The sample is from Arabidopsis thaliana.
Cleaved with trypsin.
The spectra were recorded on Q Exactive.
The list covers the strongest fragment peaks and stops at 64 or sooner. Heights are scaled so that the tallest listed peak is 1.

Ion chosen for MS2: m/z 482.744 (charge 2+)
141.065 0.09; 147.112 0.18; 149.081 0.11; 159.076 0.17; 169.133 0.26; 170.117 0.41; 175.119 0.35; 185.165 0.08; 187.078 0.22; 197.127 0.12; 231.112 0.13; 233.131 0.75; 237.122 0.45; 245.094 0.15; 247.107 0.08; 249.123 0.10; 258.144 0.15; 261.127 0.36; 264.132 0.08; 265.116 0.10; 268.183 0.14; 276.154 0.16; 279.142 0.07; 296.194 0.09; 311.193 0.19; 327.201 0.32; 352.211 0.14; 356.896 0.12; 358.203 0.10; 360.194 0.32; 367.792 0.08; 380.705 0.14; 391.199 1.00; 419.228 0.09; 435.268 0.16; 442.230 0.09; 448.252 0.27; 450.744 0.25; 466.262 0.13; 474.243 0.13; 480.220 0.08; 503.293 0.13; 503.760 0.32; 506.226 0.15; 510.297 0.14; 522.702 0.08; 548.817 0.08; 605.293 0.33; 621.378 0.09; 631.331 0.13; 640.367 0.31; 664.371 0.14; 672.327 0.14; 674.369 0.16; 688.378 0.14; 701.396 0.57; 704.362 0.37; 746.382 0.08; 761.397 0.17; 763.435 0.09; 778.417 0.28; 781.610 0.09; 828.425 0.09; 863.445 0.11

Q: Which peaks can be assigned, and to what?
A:
147.11 y1
391.20 y3
506.23 y4
605.29 y5
704.36 y6
261.13 b2
360.19 b3
327.20 y3-CH4SO
442.23 y4-CH4SO
640.37 y6-CH4SO
197.13 b2-CH4SO
296.19 b3-CH4SO
233.13 a2
450.74 precursor-CH4SO++

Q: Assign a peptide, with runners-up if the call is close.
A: M(+15.99)LVVDPM(+15.99)K
Match probability: 0.98